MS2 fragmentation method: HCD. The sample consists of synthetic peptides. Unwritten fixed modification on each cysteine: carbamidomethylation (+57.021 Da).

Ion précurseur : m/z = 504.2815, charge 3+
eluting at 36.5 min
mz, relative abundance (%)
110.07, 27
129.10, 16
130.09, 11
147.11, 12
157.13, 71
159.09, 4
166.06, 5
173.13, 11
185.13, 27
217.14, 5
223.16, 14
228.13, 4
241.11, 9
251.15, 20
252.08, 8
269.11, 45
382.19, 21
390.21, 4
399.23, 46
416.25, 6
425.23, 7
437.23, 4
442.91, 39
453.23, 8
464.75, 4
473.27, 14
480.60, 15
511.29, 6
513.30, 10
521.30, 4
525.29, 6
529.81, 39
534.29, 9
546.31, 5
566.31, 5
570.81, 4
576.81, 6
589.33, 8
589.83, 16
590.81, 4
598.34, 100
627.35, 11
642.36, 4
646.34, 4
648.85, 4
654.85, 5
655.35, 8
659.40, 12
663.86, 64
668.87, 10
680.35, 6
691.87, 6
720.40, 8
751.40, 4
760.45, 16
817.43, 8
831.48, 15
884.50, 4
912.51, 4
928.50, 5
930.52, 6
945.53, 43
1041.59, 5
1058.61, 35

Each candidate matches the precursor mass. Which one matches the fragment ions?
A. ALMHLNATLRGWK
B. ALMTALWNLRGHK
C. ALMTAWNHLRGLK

Option A, ALMHLNATLRGWK. Count of matched b and y ions: 20 for A, 5 for B and 5 for C.

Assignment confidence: 99%
Ions assigned: 147.11: y1 | 390.21: y3 | 546.31: y4 | 659.40: y5 | 760.45: y6 | 831.48: y7 | 416.25: y7²⁺ | 945.53: y8 | 473.27: y8²⁺ | 1058.61: y9 | 529.81: y9²⁺ | 598.34: y10²⁺ | 399.23: y10³⁺ | 663.86: y11²⁺ | 442.91: y11³⁺ | 720.40: y12²⁺ | 480.60: y12³⁺ | 185.13: b2 | 453.23: b4 | 566.31: b5 | 680.35: b6 | 751.40: b7 | 589.83: b11²⁺ | 129.10: y1-H2O | 130.09: y1-NH3 | 928.50: y8-NH3 | 464.75: y8-NH3²⁺ | 1041.59: y9-NH3 | 521.30: y9-NH3²⁺ | 589.33: y10-H2O²⁺ | 654.85: y11-H2O²⁺ | 655.35: y11-NH3²⁺ | 157.13: a2 | 425.23: a4 | 223.16: int HL-CO | 228.13: int LN | 241.11: int MH-CO | 251.15: int HL | 269.11: int MH | 382.19: int LMH | 110.07: H immonium | 159.09: W immonium